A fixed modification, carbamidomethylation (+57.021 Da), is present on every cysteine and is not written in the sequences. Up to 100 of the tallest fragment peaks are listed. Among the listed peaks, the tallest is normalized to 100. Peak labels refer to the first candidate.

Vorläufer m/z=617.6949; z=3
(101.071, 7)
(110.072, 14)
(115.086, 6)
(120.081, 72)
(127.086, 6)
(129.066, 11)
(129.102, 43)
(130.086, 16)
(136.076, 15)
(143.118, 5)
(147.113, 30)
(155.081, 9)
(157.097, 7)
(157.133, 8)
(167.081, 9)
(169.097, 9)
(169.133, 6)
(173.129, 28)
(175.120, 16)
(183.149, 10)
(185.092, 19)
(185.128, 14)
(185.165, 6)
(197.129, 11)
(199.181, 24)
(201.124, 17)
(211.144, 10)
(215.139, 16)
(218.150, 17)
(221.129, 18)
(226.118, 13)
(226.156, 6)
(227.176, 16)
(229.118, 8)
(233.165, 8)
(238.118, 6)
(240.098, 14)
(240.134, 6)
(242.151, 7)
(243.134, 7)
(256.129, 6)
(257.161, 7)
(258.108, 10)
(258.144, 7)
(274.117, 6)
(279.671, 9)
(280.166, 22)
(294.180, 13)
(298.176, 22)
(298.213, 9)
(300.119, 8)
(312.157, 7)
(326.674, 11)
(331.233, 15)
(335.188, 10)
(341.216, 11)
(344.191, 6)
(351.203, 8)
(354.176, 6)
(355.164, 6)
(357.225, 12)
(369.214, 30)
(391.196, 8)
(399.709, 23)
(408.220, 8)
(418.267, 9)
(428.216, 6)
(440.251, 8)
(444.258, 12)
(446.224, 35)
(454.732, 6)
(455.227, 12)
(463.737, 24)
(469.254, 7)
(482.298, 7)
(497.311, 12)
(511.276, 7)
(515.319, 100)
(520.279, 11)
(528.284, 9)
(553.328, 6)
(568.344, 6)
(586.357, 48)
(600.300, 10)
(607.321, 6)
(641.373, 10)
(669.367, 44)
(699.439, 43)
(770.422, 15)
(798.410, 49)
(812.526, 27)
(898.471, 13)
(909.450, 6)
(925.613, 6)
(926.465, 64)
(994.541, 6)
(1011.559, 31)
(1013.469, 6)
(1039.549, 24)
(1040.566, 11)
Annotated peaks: 147.113 y1 | 218.150 y2 | 331.233 y3 | 418.267 y4 | 515.319 y5 | 586.357 y6 | 699.439 y7 | 812.526 y8 | 925.613 y9 | 201.124 b2 | 357.225 b3 | 444.258 b4 | 669.367 b6 | 335.188 b6++ | 798.410 b7 | 399.709 b7++ | 926.465 b8 | 463.737 b8++ | 1039.549 b9 | 520.279 b9++ | 129.102 y1-H2O | 130.086 y1-NH3 | 497.311 y5-H2O | 568.344 y6-H2O | 341.216 y7-H2O++ | 326.674 b6-NH3++ | 391.196 b7-NH3++ | 909.450 b8-NH3 | 454.732 b8-H2O++ | 455.227 b8-NH3++ | 511.276 b9-H2O++ | 173.129 a2 | 641.373 a6 | 898.471 a8 | 1011.559 a9 | 157.097 int SP-CO | 157.133 int LA-CO | 167.081 int SP-H2O | 169.097 int AP | 185.092 int SP | 185.128 int LA | 199.181 int II-CO | 226.118 int PQ | 227.176 int II | 238.118 int APS-H2O | 240.098 int QE-H2O | 242.151 int QI | 256.129 int APS | 258.108 int QE | 280.166 int PSL-H2O | 298.176 int PSL | 298.213 int ILA | 355.164 int PQE | 369.214 int LAPS | 469.254 int RSPQ | 101.071 imm(Q)
Putative IDs:
#1 SLRSPQEQIILAPSLAK - 0.99
Modifications: none; Mass error: +0.2 ppm; Measured neutral mass: 1850.063 Da; Stretches of unproven order: S1-L2, P5-Q6

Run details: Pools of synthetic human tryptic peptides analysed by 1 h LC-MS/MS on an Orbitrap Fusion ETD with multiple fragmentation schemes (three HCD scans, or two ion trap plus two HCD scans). Conditions of this sample: run type: standard. The fragmentation method was HCD. No biological sample was used; the peptides were synthesised.